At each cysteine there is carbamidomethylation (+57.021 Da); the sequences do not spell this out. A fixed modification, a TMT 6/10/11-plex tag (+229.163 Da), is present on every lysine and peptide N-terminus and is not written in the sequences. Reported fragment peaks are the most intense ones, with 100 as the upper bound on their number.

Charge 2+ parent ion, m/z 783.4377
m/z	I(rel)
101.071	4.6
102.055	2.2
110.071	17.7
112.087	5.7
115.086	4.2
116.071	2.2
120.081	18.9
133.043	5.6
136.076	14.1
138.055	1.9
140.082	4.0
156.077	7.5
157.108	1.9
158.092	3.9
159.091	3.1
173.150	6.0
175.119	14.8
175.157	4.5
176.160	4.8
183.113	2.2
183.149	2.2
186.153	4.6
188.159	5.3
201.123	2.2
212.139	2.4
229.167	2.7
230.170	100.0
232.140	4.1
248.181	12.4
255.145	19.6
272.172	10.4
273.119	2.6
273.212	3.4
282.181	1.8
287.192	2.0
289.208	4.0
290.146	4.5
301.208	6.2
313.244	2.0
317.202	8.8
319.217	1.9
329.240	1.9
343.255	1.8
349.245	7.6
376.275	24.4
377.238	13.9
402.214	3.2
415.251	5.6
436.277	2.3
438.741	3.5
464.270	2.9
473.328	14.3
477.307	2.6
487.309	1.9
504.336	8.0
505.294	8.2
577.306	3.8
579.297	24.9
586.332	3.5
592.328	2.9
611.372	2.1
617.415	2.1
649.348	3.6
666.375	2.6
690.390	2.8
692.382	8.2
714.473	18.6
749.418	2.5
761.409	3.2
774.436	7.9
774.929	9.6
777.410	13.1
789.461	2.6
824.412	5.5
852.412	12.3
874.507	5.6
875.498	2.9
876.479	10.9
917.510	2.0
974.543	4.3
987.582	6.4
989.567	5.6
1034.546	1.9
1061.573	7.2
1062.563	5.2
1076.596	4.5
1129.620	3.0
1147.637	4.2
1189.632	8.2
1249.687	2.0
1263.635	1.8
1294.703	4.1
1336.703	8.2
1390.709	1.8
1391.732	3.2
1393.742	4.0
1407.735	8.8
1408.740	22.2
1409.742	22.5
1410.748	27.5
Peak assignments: 376.275: y1 +K; 504.336: y2 +Q; 617.415: y3 +L; 714.473: y4 +P; 874.507: y5 +C; 987.582: y6 +L; 1249.687: y8 +FD; 317.202: b1 +S; 464.270: b2 +F; 579.297: b3 +D; 692.382: b4 +L; 852.412: b5 +C; 1062.563: b7 +PL; 487.309: y2-NH3; 289.208: a1; 436.277: a2; 824.412: a5; 774.436: p-H2O^2+; 774.929: p-NH3^2+; 101.071: imm Q; 120.081: imm F; 133.043: imm C(cam); 230.170: tag ion
Call: SFDLCPLQK, 90%
Modifications: only the fixed ones; Molecular formula: C65[13C]8H118N14[15N]2O19S; Calculated monoisotopic mass: 1564.8689 Da; Precursor error: -5.1 ppm; Share of listed intensity explained: 39%; Bonds covered: 8 of 8; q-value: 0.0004; Organism: Canis lupus; Residues whose order the peaks leave open: none

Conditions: Organism of origin: Canis lupus. The enzyme used for digestion was trypsin. Acquisition instrument: Q Exactive.